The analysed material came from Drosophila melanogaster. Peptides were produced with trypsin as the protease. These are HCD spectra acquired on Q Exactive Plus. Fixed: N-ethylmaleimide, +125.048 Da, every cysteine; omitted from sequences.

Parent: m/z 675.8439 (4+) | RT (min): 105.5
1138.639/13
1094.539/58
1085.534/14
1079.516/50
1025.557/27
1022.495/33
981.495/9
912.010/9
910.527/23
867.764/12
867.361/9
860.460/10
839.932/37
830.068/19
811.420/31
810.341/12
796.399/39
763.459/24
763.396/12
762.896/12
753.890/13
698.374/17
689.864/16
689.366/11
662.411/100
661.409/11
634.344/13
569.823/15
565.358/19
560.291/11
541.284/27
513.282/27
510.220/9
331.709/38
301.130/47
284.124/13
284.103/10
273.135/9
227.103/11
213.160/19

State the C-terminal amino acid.
R, that is, arginine.

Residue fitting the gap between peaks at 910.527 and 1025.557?
Spacing 115.030 -> aspartate (D), residue mass 115.027.

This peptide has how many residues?
Peptide length = 23 residues.

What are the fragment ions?
mz,ion
662.41,y5
1094.54,y19²⁺
1079.52,b10
301.13,internal YH
796.40,b7
331.71,y5²⁺
839.93,y14²⁺
1022.50,b9
811.42,y13²⁺
513.28,b4
541.28,y13³⁺
1025.56,y8
763.46,y6
910.53,y7
213.16,b2
830.07,y21³⁺
565.36,y4
698.37,y11²⁺
689.86,y11-NH3²⁺
569.82,y9²⁺
1085.53,y19-H2O²⁺
1138.64,y9
634.34,y10²⁺
284.12,internal PEG
753.89,y12-H2O²⁺
763.40,y12²⁺ 13C
867.76,y22³⁺
762.90,y12²⁺
560.29,y14³⁺
227.10,internal PE
689.37,y11-H2O²⁺
510.22,internal PEGPE
273.14,internal YH-CO
981.50,y17²⁺

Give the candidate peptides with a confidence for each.
  VIYHPEGPEGPEQELDFTPPFK(+8)R(+10), 99%

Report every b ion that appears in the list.
b2, b4, b7, b9 and b10.

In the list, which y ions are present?
y4, y5, y6, y7, y8, y9, y10, y11, y12, y13, y14, y17, y19, y21 and y22.